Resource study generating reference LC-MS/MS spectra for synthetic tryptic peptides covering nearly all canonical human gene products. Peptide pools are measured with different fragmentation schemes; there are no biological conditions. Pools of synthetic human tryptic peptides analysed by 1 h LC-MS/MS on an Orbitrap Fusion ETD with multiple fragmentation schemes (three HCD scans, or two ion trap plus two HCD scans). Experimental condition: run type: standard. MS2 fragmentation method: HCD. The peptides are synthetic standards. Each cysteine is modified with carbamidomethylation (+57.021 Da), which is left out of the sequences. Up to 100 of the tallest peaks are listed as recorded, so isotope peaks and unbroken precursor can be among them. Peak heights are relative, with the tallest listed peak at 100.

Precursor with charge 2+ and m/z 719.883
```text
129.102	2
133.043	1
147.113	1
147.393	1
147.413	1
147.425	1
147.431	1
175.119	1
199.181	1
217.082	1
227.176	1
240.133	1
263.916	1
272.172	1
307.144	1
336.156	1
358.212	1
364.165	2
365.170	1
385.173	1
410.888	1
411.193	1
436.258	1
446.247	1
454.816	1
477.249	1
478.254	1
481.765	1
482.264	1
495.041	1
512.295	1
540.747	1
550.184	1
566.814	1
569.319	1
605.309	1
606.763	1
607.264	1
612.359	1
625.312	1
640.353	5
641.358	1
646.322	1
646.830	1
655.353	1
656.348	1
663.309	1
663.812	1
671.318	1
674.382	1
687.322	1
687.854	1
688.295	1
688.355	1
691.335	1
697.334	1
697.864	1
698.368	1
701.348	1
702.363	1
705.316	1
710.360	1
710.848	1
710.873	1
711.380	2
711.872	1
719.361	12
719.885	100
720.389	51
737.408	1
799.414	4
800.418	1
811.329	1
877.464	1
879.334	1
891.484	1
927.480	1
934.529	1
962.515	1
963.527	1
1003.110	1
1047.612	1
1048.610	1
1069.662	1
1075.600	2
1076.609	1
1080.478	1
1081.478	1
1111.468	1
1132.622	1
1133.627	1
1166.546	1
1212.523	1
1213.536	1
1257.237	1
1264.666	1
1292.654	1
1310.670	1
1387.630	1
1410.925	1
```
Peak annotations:
147.11	y1 +K
307.14	y2 +C
364.17	y3 +G
477.25	y4 +L
605.31	y6 +GA
702.36	y7 +P
799.41	y8 +P
927.48	y10 +GA
512.30	b6
569.32	b7 +G
640.35	b8 +A
737.41	b9 +P
891.48	b11 +PG
446.25	b11++
962.52	b12 +A
481.77	b12++
1075.60	b13 +L
1132.62	b14 +G
566.81	b14++
1292.65	b15 +C
646.83	b15++
129.10	y1-H2O
612.36	a8
934.53	a12
1047.61	a13
1264.67	a15
710.87	p-H2O++
711.38	p-NH3++
719.89	p++
436.26	int. PPGAL
133.04	imm(C(cam))
365.17	y3 M+1
478.25	y4 M+1
482.26	b12++ M+1
641.36	b8 M+1
720.39	p++ M+1
800.42	y8 M+1
963.53	b12 M+1
1048.61	a13 M+1
1076.61	b13 M+1
1133.63	b14 M+1
Best candidate: RAAAAAGAPPGALGCK, 99%
Calculated monoisotopic mass: 1437.7511 Da; Measured neutral mass: 1437.751 Da; Order taken from the database: R1-A6